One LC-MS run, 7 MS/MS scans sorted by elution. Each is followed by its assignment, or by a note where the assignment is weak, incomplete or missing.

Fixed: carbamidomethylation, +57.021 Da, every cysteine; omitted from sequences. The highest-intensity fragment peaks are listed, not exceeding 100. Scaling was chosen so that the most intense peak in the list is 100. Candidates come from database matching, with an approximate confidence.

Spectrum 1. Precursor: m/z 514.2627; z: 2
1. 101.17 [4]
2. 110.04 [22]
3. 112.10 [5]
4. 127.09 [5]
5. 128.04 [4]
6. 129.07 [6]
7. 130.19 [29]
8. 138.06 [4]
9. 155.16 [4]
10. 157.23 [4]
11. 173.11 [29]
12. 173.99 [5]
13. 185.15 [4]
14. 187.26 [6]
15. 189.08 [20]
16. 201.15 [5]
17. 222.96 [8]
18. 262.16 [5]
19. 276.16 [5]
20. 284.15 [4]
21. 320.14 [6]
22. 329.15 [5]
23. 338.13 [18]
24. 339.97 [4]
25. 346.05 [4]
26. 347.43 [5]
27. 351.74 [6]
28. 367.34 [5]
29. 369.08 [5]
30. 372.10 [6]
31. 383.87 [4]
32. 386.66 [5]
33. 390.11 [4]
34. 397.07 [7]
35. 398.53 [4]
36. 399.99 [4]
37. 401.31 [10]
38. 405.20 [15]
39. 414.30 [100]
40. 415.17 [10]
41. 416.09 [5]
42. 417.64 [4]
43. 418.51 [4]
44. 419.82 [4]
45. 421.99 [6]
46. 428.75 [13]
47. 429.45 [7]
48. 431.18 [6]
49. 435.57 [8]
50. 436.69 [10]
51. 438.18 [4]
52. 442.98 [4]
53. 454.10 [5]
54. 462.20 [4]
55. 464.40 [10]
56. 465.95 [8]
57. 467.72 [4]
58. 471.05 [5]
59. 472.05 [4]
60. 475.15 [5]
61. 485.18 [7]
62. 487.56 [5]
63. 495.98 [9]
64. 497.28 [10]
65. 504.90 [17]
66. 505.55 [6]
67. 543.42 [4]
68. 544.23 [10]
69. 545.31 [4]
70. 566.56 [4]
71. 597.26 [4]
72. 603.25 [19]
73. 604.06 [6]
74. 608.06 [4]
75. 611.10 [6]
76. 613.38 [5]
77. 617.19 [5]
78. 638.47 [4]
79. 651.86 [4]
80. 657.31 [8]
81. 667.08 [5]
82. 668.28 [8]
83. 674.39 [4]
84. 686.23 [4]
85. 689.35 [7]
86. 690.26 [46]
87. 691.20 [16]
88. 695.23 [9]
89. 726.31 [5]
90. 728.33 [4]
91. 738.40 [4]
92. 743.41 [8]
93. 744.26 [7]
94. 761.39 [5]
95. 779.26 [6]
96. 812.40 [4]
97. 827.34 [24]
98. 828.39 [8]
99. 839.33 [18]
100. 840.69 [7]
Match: TVHSGDFVR[Label:13C(6)15N(4)] (0.98)
Theoretical neutral mass: 1026.5122 Da
Protein: peptidylprolyl isomerase (FKBP9, A0A4X1SQU9)
Annotation:
* 110.04 = imm(H)
* 173.11 = a2
* 185.15 = y1
* 201.15 = b2
* 284.15 = y2
* 320.14 = b3-H2O
* 338.13 = b3
* 414.30 = y7++
* 431.18 = y3
* 597.26 = b6
* 603.25 = y5
* 604.06 = y5 isotope
* 690.26 = y6
* 691.20 = y6 isotope
* 726.31 = b7-H2O
* 827.34 = y7
* 828.39 = y7 isotope

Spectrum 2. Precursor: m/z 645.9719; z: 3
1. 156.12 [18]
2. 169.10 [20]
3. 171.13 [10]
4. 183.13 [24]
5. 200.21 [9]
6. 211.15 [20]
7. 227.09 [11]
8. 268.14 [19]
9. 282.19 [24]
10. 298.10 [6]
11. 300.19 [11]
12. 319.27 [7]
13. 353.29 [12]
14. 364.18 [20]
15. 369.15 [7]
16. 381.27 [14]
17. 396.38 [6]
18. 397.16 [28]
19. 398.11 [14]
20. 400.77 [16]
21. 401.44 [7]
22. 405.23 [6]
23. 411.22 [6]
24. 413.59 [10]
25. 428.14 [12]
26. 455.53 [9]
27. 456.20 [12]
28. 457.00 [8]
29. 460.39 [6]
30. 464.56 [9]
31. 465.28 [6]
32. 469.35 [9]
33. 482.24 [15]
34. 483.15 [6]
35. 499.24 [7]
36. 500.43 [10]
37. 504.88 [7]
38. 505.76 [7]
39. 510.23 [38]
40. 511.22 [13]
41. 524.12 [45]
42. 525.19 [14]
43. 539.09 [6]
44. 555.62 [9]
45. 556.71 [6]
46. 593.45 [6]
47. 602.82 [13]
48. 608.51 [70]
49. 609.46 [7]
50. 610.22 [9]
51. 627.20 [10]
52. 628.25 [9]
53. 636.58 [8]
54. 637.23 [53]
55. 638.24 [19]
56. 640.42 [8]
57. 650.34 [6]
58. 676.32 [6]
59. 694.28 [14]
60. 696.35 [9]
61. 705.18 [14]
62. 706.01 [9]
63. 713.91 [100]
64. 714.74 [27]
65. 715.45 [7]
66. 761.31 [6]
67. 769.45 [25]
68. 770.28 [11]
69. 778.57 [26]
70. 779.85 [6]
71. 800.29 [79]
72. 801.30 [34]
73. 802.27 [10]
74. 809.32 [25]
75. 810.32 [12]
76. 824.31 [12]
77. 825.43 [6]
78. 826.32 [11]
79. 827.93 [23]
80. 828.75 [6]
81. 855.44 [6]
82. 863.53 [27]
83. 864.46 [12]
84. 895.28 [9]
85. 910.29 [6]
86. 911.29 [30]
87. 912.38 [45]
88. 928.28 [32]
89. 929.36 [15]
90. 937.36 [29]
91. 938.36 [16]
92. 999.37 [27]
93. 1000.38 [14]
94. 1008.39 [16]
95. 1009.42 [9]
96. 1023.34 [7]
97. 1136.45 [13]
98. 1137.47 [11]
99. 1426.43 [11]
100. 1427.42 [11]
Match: LPAVEPSDQAQYLCHAH (0.99)
Theoretical neutral mass: 1934.8945 Da
Cleavage: one end was not made by the enzyme
Annotation:
* 156.12 = y1
* 183.13 = a2
* 211.15 = b2
* 227.09 = y2
* 282.19 = b3
* 319.27 = y5++
* 364.18 = y3
* 381.27 = b4
* 396.38 = b8-H2O++
* 400.77 = y6++
* 405.23 = b8++
* 460.39 = b9-H2O++
* 469.35 = b9++
* 482.24 = a5
* 500.43 = y8++
* 504.88 = b10++
* 510.23 = b5
* 511.22 = b5 isotope
* 524.12 = y4
* 525.19 = y4 isotope
* 608.51 = y16+++
* 637.23 = y5
* 638.24 = y5 isotope
* 650.34 = b12++
* 676.32 = b7-H2O
* 694.28 = b7
* 713.91 = y12++
* 769.45 = y13-H2O++
* 778.57 = y13++
* 800.29 = y6
* 801.30 = y6 isotope
* 809.32 = b8
* 810.32 = b8 isotope
* 827.93 = y14++
* 855.44 = b15++
* 863.53 = y15++
* 910.29 = y7-H2O
* 912.38 = y16++
* 928.28 = y7
* 929.36 = y7 isotope
* 937.36 = b9
* 938.36 = b9 isotope
* 999.37 = y8
* 1000.38 = y8 isotope
* 1008.39 = b10
* 1009.42 = b10 isotope
* 1136.45 = b11
* 1137.47 = b11 isotope
* 1426.43 = y12
* 1427.42 = y12 isotope

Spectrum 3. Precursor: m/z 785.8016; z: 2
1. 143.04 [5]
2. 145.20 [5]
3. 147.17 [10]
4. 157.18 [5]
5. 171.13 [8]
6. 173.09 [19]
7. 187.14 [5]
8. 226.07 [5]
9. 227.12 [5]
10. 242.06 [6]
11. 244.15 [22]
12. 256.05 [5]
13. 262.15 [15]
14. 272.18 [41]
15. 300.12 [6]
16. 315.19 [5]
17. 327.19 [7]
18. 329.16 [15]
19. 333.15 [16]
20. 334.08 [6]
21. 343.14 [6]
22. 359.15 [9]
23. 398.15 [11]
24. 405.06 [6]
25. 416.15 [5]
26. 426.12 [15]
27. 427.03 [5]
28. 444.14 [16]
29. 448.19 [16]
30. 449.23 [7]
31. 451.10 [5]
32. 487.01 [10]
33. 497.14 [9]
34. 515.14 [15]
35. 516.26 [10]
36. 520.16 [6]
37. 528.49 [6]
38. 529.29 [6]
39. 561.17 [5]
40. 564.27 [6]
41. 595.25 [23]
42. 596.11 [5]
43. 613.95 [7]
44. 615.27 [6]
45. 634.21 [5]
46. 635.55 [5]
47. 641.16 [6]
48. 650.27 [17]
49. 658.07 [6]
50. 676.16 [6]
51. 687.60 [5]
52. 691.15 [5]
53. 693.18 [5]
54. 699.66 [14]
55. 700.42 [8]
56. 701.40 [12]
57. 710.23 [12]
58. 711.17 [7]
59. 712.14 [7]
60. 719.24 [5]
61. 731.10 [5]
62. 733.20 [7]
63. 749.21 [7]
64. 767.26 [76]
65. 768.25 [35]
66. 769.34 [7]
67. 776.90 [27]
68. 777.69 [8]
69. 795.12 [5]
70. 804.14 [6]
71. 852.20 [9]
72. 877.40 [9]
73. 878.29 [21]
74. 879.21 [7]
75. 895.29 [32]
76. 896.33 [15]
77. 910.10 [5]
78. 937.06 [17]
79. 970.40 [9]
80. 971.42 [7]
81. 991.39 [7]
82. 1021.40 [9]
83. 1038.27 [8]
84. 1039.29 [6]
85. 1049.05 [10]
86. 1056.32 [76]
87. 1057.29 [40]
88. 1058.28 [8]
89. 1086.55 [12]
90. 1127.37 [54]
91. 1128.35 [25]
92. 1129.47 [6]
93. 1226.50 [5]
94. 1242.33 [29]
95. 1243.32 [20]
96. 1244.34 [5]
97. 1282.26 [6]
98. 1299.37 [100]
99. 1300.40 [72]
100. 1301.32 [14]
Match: DGVGDACQ[Deamidated]GDFDADK (0.95)
Theoretical neutral mass: 1569.5889 Da
Protein: Cartilage oligomeric matrix protein (COMP, A0A8D2BJ94)
Annotation:
* 147.17 = y1
* 173.09 = b2
* 244.15 = a3 or y2-H2O
* 262.15 = y2
* 272.18 = b3
* 315.19 = y3-H2O
* 329.16 = b4
* 333.15 = y3
* 416.15 = a5
* 426.12 = b5-H2O
* 427.03 = b5-H2O isotope
* 444.14 = b5
* 448.19 = y4
* 497.14 = b6-H2O
* 515.14 = b6
* 564.27 = y10++
* 595.25 = y5
* 596.11 = y5 isotope
* 650.27 = y12++
* 693.18 = y6-NH3
* 699.66 = y13++
* 710.23 = y6
* 711.17 = y6 isotope
* 749.21 = y7-H2O
* 767.26 = y7
* 768.25 = y7 isotope
* 776.90 = p-H2O++
* 804.14 = b8
* 878.29 = y8-H2O
* 896.33 = y8
* 1038.27 = y9-H2O
* 1056.32 = y9
* 1057.29 = y9 isotope
* 1127.37 = y10
* 1128.35 = y10 isotope
* 1242.33 = y11
* 1243.32 = y11 isotope
* 1299.37 = y12
* 1300.40 = y12 isotope

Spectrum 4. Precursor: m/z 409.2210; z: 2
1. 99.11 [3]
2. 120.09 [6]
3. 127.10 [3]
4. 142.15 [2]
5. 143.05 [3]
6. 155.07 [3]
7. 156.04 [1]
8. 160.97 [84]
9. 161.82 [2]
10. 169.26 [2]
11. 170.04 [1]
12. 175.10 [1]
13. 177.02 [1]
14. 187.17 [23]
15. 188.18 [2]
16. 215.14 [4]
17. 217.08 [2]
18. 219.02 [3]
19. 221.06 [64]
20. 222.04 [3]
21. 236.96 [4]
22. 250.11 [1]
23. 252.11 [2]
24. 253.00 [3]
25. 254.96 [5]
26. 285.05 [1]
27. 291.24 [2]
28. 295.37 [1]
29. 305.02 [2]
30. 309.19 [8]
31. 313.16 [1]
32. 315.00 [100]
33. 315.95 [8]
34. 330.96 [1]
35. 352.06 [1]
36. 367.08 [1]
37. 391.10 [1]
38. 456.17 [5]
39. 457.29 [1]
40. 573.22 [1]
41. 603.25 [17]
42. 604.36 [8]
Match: DVFFGPK[Label:13C(6)15N(2)] (0.90)
Theoretical neutral mass: 816.4261 Da
Protein: Stimulator of chondrosis 1 (SCRG1, A0A4X1V7G8)
Annotation:
* 120.09 = imm(F)
* 155.07 = y1
* 187.17 = a2
* 215.14 = b2
* 252.11 = y2
* 309.19 = y3
* 456.17 = y4
* 457.29 = y4 isotope
* 603.25 = y5
* 604.36 = y5 isotope

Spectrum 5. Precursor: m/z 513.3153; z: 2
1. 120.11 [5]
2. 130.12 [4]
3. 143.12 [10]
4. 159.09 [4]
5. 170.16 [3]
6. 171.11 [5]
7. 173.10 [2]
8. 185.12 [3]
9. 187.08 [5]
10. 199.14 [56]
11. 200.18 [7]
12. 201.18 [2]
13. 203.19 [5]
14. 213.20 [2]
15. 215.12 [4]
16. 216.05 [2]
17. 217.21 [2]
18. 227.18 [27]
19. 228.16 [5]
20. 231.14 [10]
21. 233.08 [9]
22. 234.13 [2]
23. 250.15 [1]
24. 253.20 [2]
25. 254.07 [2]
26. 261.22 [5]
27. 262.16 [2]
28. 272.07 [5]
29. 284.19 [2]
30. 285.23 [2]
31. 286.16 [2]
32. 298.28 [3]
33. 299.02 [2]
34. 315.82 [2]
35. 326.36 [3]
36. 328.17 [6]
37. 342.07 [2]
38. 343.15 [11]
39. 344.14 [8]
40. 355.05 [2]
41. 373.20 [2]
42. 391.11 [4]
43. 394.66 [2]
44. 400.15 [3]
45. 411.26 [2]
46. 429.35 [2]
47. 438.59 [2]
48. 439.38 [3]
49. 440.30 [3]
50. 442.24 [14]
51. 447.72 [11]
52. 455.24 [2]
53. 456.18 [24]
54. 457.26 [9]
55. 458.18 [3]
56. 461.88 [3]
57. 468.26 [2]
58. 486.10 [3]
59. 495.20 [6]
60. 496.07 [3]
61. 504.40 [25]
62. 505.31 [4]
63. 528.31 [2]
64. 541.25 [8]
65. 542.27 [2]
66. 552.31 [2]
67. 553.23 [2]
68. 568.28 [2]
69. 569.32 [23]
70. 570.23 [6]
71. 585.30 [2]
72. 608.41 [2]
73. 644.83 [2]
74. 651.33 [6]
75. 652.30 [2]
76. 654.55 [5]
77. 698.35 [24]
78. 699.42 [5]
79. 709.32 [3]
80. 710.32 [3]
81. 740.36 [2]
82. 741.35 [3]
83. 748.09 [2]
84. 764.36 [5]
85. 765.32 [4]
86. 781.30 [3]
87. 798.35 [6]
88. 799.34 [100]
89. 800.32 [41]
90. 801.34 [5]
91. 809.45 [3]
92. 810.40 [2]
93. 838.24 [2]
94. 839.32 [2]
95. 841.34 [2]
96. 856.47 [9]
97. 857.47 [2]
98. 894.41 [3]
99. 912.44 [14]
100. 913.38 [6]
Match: ILTEIIASR[Label:13C(6)15N(4)] (0.99)
Theoretical neutral mass: 1024.6156 Da
Annotation:
* 185.12 = y1
* 199.14 = a2
* 227.18 = b2
* 272.07 = y2
* 328.17 = b3
* 343.15 = y3
* 447.72 = y8-H2O++
* 456.18 = y4
* 504.40 = p-H2O++
* 569.32 = y5
* 698.35 = y6
* 699.42 = y6 isotope
* 781.30 = y7-H2O
* 799.34 = y7
* 800.32 = y7 isotope
* 894.41 = y8-H2O
* 912.44 = y8
* 913.38 = y8 isotope

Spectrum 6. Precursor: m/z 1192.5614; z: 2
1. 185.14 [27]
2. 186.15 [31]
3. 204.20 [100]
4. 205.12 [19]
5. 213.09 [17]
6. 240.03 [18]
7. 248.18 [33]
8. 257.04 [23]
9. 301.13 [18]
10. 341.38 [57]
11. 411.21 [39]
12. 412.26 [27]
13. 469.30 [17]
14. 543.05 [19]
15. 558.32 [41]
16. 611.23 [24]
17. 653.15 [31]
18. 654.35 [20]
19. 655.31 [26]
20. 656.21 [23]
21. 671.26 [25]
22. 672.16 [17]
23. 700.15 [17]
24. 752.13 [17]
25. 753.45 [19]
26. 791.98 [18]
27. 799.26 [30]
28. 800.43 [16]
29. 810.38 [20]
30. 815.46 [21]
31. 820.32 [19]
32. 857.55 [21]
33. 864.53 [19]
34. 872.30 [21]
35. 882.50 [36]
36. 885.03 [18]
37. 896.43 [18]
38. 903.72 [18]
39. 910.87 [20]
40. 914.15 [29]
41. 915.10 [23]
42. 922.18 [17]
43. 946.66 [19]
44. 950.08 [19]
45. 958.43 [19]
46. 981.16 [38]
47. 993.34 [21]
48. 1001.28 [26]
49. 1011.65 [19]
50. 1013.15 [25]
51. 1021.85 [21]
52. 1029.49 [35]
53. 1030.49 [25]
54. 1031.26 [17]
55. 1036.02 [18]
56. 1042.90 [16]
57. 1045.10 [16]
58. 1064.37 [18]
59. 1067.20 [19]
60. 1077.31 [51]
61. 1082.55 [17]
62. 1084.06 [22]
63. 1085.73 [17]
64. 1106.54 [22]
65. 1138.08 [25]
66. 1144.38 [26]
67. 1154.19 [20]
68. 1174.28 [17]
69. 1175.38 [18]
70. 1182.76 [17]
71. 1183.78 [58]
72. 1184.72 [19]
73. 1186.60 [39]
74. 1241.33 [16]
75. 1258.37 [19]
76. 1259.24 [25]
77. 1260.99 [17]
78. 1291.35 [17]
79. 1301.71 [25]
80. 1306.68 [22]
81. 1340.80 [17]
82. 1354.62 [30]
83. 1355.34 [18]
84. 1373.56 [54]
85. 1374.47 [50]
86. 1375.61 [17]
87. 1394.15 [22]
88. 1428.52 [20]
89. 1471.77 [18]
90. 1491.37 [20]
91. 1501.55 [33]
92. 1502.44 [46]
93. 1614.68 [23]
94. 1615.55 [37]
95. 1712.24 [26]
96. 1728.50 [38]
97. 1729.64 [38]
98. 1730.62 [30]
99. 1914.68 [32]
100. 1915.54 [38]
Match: IVQQWNLQDNDDDQLFYTK isolated at M+1 (0.55) / IVQQWNLQ[Deamidated]DNDDDQLFYTK (0.25) / IVQQWNLQDN[Deamidated]DDDQLFYTK (0.10)
Annotation, assuming the first:
* 185.14 = a2
* 213.09 = b2
* 248.18 = y2
* 341.38 = b3
* 411.21 = y3
* 469.30 = b4
* 558.32 = y4
* 655.31 = b5
* 671.26 = y5
* 864.53 = b7-H2O
* 882.50 = b7
* 896.43 = y7-H2O
* 1021.85 = y16++
* 1029.49 = y8
* 1030.49 = y8 isotope
* 1144.38 = y9
* 1354.62 = b11
* 1373.56 = y11
* 1374.47 = y11 isotope
* 1501.55 = y12
* 1614.68 = y13
* 1914.68 = y15
* 1915.54 = y15 isotope

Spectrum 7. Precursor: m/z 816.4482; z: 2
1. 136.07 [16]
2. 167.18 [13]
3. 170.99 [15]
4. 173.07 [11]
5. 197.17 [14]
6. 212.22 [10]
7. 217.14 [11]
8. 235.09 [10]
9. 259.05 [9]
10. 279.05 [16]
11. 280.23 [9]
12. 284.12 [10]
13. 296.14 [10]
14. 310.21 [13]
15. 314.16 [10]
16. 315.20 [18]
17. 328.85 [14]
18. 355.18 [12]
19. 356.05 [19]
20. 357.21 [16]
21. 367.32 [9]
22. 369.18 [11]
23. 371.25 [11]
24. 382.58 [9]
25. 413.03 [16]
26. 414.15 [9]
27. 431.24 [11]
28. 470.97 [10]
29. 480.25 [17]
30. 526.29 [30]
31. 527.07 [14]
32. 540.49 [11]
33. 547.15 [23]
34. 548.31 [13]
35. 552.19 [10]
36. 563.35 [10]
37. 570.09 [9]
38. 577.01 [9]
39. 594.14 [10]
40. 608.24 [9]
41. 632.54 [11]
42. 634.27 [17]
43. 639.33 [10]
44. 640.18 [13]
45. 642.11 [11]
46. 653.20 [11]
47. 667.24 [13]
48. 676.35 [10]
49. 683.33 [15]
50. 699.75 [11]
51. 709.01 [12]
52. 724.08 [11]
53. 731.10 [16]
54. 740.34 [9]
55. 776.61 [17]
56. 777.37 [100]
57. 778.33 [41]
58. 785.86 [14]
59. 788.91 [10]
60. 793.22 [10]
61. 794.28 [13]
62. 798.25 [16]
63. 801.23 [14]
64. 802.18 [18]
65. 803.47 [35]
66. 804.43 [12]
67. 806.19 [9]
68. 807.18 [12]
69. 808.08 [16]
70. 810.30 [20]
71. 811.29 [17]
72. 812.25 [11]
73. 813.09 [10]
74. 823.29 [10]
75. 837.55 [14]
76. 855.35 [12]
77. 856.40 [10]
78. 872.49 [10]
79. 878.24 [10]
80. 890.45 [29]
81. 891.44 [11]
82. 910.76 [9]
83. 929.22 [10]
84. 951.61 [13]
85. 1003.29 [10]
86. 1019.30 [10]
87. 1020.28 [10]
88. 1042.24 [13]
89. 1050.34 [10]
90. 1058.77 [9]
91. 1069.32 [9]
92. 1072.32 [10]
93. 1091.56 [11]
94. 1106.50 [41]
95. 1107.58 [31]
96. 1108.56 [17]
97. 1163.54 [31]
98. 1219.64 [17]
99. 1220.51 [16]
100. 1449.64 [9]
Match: DTPVLSELPEPVVAR[Label:13C(6)15N(4)] (0.99)
Theoretical neutral mass: 1630.8806 Da
Annotation:
* 217.14 = b2
* 296.14 = b3-H2O
* 314.16 = b3
* 355.18 = y3
* 413.03 = b4
* 526.29 = b5
* 777.37 = y7
* 778.33 = y7 isotope
* 855.35 = b8
* 872.49 = y8-H2O
* 890.45 = y8
* 891.44 = y8 isotope
* 1106.50 = y10
* 1107.58 = y10 isotope
* 1219.64 = y11
* 1220.51 = y11 isotope

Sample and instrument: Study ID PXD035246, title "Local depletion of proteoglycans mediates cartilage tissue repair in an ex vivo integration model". Sample organism: Sus scrofa domesticus. Explants homogenized in Tris with inhibitors, reduced with DTT, alkylated with iodoacetamide, GuHCl resuspension, trypsin digestion, C18 SPE; nanoLC on 50 cm EASY-Spray C18, 60 min gradient, Orbitrap Fusion Lumos DDA with CID ion-trap MS2. Recorded for this sample: material: articular cartilage explant; medium: SILAC DMEM with 10% dialyzed FBS, heavy arginine and lysine. Proteolysis was carried out with trypsin. Which instrument and fragmentation? Orbitrap Fusion Lumos and HCD. Fragment masses are of low resolution, good to about 0.5 m/z.